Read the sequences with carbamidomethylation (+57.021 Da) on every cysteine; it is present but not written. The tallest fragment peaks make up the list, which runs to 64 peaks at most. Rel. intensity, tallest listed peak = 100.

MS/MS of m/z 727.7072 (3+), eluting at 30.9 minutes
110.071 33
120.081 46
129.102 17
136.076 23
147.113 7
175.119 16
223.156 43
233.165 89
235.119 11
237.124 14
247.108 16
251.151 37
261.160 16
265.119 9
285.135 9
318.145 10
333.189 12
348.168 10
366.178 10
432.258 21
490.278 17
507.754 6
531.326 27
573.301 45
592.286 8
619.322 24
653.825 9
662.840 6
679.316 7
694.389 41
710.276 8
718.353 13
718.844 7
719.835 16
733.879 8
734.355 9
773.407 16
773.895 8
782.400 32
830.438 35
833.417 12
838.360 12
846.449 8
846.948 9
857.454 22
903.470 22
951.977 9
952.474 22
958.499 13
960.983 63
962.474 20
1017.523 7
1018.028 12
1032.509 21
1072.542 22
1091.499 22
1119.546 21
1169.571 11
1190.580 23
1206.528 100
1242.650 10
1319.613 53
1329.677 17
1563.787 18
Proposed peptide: FIDNKPHSGINTYYVVASR
Estimated confidence: very strong
Chemical formula: C99H149N27O29 | Bonds covered: 16 of 18
Annotated peaks:
  175.119 y1
  333.189 y3
  432.258 y4
  531.326 y5
  694.389 y6
  857.454 y7
  958.499 y8
  1072.542 y9
  1242.650 y11
  1329.677 y12
  733.879 y13(2+)
  1563.787 y14
  782.400 y14(2+)
  846.449 y15(2+)
  903.470 y16(2+)
  960.983 y17(2+)
  1017.523 y18(2+)
  261.160 b2
  662.840 b12(2+)
  952.474 y17-NH3(2+)
  653.825 b12-H2O(2+)
  951.977 b17-NH3(2+)
  233.165 a2
  235.119 PH internal
  237.124 TY-CO internal
  247.108 TY-H2O internal
  265.119 TY internal
  110.071 immonium H
  120.081 immonium F
  136.076 immonium Y
  846.948 y15(2+) iso1
  1018.028 y18(2+) iso1

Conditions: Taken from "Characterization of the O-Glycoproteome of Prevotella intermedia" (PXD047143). Derived from Prevotella intermedia ATCC 25611 = DSM 20706. Cleavage enzyme: trypsin. Data were collected on Orbitrap Fusion Lumos.